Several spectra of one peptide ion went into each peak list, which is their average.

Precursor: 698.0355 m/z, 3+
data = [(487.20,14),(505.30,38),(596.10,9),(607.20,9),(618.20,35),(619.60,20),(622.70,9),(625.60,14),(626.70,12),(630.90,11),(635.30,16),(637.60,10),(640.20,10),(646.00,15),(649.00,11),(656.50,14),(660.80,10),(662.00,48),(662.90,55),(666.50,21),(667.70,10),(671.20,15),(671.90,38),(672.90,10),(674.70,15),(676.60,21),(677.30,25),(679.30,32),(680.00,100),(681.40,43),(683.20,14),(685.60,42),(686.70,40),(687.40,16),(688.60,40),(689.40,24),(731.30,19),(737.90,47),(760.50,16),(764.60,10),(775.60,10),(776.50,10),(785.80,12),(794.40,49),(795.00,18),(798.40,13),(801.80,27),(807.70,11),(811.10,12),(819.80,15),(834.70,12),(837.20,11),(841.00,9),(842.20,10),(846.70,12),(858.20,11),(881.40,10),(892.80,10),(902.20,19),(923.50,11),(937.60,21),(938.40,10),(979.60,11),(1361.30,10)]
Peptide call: VTSLADTLNLDFALINTDR 90%
Modified residues: none; Chemical formula: C91H150N24O32; Backbone bonds with an ion: 8 of 18; Residues whose order the peaks leave open: V1-L4, D6-T7, L8-F12, N16-T17, D18-R19
Peaks accounted for:
- y4, 505.30
- y5, 618.20
- y6, 731.30
- y14++, 811.10
- y15++, 846.70
- b7, 688.60
- b12++, 646.00
- b13++, 681.40
- b14++, 737.90
- b15++, 794.40
- b17++, 902.20
- y4-H2O, 487.20
- b7 M+1, 689.40

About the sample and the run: Source species: Schizosaccharomyces pombe. Peptide fragmentation: CID. The fragment scans are low resolution (about ±0.5 m/z).